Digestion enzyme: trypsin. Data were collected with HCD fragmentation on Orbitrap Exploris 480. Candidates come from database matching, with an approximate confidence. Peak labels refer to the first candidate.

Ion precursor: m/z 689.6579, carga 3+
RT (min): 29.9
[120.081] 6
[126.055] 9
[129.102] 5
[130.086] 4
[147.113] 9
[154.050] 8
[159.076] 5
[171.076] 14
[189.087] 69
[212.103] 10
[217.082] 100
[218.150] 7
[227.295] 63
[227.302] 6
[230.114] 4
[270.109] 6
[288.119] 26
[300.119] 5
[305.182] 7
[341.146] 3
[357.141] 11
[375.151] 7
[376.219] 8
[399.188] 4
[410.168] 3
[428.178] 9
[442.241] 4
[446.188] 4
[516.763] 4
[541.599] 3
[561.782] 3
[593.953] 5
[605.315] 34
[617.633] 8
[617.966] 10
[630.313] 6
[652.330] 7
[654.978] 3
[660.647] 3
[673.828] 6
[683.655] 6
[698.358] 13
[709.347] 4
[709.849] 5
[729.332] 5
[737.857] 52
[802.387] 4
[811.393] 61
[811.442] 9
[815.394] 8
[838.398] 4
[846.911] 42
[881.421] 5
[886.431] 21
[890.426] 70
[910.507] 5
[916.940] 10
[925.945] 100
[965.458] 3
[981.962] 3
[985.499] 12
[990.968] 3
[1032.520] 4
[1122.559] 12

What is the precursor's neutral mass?
By the relation M = (m/z − 1.00728) × 3, M is 2065.952 Da.

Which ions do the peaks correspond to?
120.08 is imm(F) | 129.10 is y(1)-H2O | 130.09 is y(1)-NH3 | 147.11 is y(1) | 159.08 is internal AS | 189.09 is a(2) | 212.10 is internal ASA-H2O | 217.08 is b(2) | 218.15 is y(2) | 230.11 is internal ASA | 270.11 is b(3)-H2O | 288.12 is b(3) | 305.18 is y(3) | 357.14 is b(4)-H2O | 375.15 is b(4) | 376.22 is y(4) | 428.18 is b(5)-H2O | 446.19 is b(5) | 561.78 is y(10)++ | 593.95 is y(17)+++ | 617.63 is y(18)+++ | 617.97 is y(18)+++ isotope | 630.31 is y(11)++ | 652.33 is y(6) | 660.65 is y(19)+++ | 673.83 is y(12)++ | 683.66 is parent-H2O+++ | 709.35 is y(13)++ | 709.85 is y(13)++ isotope | 737.86 is y(14)++ | 802.39 is y(15)-H2O++ | 811.39 is y(15)++ | 815.39 is y(7) | 838.40 is y(16)-NH3++ | 846.91 is y(16)++ | 881.42 is y(17)-H2O++ | 886.43 is y(8) | 890.43 is y(17)++ | 916.94 is y(18)-H2O++ | 925.95 is y(18)++ | 981.96 is y(19)-NH3++ | 985.50 is y(9) | 1122.56 is y(10)

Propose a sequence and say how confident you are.
#1 SEASAFGASHHVAYFEASAK: almost certain